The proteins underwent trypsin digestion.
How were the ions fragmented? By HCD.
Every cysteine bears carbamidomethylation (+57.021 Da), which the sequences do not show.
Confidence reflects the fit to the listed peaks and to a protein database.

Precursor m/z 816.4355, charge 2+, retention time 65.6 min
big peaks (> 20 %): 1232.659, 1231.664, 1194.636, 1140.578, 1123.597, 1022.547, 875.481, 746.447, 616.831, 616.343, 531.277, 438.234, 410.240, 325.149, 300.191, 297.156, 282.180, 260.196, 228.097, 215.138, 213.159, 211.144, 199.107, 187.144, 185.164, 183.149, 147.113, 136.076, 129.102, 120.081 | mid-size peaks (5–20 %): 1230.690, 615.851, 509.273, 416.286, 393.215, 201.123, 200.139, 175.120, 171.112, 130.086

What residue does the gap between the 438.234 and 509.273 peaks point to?
The peaks are 71.039 apart, matching alanine (A) with residue mass 71.037.

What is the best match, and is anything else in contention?
1) (ac)-ANPIATFETTQGVIK - 99%

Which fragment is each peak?
147.113 = y1 | 260.196 = y2 | 416.286 = y4 | 875.481 = y8 | 1022.547 = y9 | 1123.597 = y10 | 1194.636 = y11 | 228.097 = b2 | 325.149 = b3 | 438.234 = b4 | 509.273 = b5 | 129.102 = y1-H2O | 130.086 = y1-NH3 | 297.156 = a3 | 410.240 = a4 | 282.180 = int PIA | 120.081 = immonium F

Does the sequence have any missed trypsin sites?
Missed sites: 0.

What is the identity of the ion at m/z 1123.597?
The signal at m/z 1123.597 corresponds to y10, namely the last 10 residues (TFETTQGVIK), charge 1+.

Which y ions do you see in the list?
y1, y2, y4, y8, y9, y10 and y11.

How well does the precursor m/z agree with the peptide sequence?
Error -0.1 ppm vs. calculated m/z 816.4356.